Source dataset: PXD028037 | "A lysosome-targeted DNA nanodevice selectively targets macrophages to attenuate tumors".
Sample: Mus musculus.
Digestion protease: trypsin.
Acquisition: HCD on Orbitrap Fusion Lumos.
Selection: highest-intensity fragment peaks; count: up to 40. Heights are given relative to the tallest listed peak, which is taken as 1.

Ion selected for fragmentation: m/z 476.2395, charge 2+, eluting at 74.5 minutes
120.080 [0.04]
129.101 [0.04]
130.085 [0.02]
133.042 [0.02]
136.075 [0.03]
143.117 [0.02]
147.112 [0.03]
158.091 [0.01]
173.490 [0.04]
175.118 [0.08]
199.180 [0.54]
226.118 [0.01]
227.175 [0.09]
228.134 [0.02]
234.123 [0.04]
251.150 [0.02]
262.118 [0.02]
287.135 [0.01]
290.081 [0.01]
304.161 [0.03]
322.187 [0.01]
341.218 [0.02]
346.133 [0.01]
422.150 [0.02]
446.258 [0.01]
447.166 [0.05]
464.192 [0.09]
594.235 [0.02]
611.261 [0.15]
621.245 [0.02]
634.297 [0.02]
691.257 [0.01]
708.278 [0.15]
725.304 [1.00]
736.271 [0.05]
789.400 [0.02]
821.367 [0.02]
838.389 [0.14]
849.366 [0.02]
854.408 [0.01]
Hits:
- LINFC[Carbamidomethyl]ER (prob. 0.99)
Chemical formula: C41H66N12O12S
Theoretical neutral mass: 950.4644 Da
Precursor error: +0.1 ppm
Intensity explained: 87%
Protein: Interferon-activable protein 205-A (Ifi205a, Q8CGE8)
Precursor neutral mass: 950.464 Da
Peak identities: {"120.080": "F immonium", "133.042": "C(cam) immonium", "158.091": "y1-NH3", "175.118": "y1", "199.180": "a2", "227.175": "b2", "228.134": "internal-IN", "234.123": "internal-NF-CO", "262.118": "internal-NF", "287.135": "y2-NH3", "290.081": "internal-C[Carbamidomethyl]E", "304.161": "y2", "341.218": "b3", "422.150": "internal-NFC[Carbamidomethyl]", "447.166": "y3-NH3", "464.192": "y3", "594.235": "y4-NH3", "611.261": "y4", "708.278": "y5-NH3", "725.304": "y5", "821.367": "y6-NH3", "838.389": "y6"}